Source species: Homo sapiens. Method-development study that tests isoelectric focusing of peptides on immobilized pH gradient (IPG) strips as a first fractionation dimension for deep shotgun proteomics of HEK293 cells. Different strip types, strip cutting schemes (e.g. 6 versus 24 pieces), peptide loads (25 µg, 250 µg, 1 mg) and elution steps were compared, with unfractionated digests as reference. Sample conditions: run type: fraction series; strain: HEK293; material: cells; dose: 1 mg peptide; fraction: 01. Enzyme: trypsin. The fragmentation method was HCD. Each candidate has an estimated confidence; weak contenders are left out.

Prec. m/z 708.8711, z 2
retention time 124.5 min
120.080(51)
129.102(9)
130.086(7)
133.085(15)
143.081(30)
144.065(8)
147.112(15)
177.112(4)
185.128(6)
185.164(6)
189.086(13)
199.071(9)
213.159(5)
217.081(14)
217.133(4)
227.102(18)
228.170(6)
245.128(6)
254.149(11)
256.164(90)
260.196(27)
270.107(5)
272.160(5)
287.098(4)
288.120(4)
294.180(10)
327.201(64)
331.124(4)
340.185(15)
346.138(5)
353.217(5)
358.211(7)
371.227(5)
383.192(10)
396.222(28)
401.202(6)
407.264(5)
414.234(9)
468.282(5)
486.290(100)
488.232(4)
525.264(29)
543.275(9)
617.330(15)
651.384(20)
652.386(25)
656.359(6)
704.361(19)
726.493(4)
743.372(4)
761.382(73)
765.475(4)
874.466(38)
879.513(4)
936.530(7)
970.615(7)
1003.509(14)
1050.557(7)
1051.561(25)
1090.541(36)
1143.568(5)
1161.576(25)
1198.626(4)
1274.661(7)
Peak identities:
m/z 486.29: y4
m/z 256.16: b2
m/z 761.38: y7
m/z 327.20: b3
m/z 874.47: y8
m/z 1090.54: y10
m/z 143.08: b1
m/z 525.26: b5-H2O
m/z 396.22: b4-H2O
m/z 260.20: y2
m/z 1161.58: y11
m/z 704.36: y6
m/z 227.10: PE internal
m/z 340.19: PEL internal
m/z 147.11: y1
m/z 617.33: y5
m/z 1003.51: y9
m/z 217.08: SE internal
m/z 189.09: SE-CO internal
m/z 254.15: IAS-H2O internal
m/z 199.07: SE-H2O internal
m/z 129.10: y1-H2O
m/z 414.23: b4
m/z 543.28: b5
m/z 1274.66: y12
m/z 130.09: y1-NH3
m/z 656.36: b6
m/z 401.20: IASE internal
m/z 228.17: a2
m/z 185.13: IA internal
m/z 270.11: ASE-H2O internal
m/z 371.23: y3-H2O
m/z 1143.57: y11-H2O
m/z 468.28: y4-H2O
m/z 272.16: IAS internal
m/z 743.37: y7-H2O
m/z 288.12: ASE internal
Suggested sequence: (carb)-VIASELGSMPELK, probability 99%
Molecular formula: C61H105N15O21S
Monoisotopic mass: 1415.7330 Da
Error: -3.8 ppm
Protein: Leucine--tRNA ligase, cytoplasmic (LARS1, Q9P2J5)
Protein positions: 971-983
Observed mass: 1415.728 Da